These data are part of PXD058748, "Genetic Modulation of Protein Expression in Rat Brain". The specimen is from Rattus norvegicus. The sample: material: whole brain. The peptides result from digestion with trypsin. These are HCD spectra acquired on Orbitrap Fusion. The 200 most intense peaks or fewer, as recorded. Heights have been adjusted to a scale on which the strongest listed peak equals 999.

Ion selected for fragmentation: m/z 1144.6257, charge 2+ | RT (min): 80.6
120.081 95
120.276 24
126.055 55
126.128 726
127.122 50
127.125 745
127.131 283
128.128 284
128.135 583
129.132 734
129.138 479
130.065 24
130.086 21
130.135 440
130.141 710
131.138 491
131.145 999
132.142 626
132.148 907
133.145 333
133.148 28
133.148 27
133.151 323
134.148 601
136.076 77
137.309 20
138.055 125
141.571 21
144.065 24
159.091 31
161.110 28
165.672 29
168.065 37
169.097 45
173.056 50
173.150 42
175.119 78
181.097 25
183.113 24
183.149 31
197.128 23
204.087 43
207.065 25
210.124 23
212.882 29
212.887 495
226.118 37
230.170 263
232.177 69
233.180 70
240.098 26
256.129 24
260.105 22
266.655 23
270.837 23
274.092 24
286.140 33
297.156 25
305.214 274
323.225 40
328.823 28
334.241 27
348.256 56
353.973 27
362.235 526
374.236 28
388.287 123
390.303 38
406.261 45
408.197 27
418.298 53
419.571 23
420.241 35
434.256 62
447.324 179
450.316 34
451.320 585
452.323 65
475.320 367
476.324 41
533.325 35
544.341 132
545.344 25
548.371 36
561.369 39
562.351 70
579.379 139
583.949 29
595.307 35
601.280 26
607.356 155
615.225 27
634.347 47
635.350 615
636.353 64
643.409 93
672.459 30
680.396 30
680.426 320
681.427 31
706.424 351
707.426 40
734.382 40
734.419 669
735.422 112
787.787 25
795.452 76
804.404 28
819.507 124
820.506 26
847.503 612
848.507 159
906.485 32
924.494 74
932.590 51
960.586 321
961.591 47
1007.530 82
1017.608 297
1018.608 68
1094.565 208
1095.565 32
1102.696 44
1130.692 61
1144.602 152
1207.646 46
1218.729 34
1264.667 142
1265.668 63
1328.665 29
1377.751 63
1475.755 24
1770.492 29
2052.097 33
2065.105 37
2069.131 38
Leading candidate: (+304.21)-GIC(+57.02)VLLGISM(+15.99)EDTQK(+304.21)
P(correct): 99%
Alternative assignments: none in contention
Cleavages seen: 13 of 14
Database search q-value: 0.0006
Measured neutral mass: 2287.237 Da
Residues whose order the peaks leave open: S9-M10
What each peak is: reporter = 126.128, reporter = 127.122, reporter = 127.125, reporter = 127.131, reporter = 128.128, reporter = 128.135, reporter = 129.132, reporter = 129.138, reporter = 130.135, reporter = 130.141, reporter = 131.138, reporter = 131.145, reporter = 132.142, reporter = 132.148, reporter = 133.145, reporter = 133.148, reporter = 133.148, reporter = 133.151, reporter = 134.148, internal C(+57.02)V = 260.105, tag ion = 305.214, a1 = 334.241, b1 = 362.235, a2 = 447.324, y1 = 451.320, y1+i = 452.323, b2 = 475.320, b2+i = 476.324, y2-H2O = 561.369, y2-NH3 = 562.351, y2 = 579.379, a3 = 607.356, b3 = 635.350, b3+i = 636.353, y3 = 680.426, y3+i = 681.427, a4 = 706.424, a4+i = 707.426, b4 = 734.419, b4+i = 735.422, y4 = 795.452, a5 = 819.507, a5+i = 820.506, b5 = 847.503, b5+i = 848.507, y5-H2O = 906.485, y5 = 924.494, a6 = 932.590, b6 = 960.586, b6+i = 961.591, y6-CH4SO = 1007.530, b7 = 1017.608, b7+i = 1018.608, y7-CH4SO = 1094.565, y7-CH4SO+i = 1095.565, a8 = 1102.696, b8 = 1130.692, y8-CH4SO = 1207.646, y9-CH4SO = 1264.667, y9-CH4SO+i = 1265.668, y9 = 1328.665, y10-CH4SO = 1377.751